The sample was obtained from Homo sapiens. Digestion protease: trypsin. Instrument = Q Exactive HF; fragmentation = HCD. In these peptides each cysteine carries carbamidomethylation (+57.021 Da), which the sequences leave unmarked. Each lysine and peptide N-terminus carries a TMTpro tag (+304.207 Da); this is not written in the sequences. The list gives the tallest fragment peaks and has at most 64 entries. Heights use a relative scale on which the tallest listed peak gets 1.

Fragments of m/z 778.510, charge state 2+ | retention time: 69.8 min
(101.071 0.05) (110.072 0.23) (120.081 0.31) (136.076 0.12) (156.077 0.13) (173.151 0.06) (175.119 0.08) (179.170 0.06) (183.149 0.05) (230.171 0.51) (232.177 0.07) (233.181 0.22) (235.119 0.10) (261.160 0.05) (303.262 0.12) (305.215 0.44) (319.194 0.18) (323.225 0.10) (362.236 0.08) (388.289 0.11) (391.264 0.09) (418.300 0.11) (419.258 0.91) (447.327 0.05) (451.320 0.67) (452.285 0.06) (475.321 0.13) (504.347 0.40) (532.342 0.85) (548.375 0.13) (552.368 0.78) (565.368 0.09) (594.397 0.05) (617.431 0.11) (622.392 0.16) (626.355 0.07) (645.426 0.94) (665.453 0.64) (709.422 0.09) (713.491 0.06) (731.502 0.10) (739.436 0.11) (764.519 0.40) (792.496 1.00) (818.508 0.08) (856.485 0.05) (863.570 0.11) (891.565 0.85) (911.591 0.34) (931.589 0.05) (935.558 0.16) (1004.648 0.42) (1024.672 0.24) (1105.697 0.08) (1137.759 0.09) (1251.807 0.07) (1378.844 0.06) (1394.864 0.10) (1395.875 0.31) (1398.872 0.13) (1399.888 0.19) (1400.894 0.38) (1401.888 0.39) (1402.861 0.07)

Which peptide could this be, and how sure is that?
NILFVITK
Probability correct: 99%
Close rivals: none in contention

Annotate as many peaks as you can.
imm. F = 120.081 | int. LF = 261.160 | whole tag = 305.215 | a1 = 391.264 | b1 = 419.258 | y1 = 451.320 | a2 = 504.347 | b2 = 532.342 | y2 = 552.368 | a3 = 617.431 | b3 = 645.426 | y3 = 665.453 | y4 = 764.519 | b4 = 792.496 | a5 = 863.570 | b5 = 891.565 | y5 = 911.591 | b6 = 1004.648 | y6 = 1024.672 | b7 = 1105.697 | y7 = 1137.759

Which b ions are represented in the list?
b1, b2, b3, b4, b5, b6 and b7.

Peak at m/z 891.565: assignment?
You are looking at b5 at m/z 891.565, which corresponds to the first 5 residues (NILFV), charge 1+.

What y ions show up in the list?
y1, y2, y3, y4, y5, y6 and y7.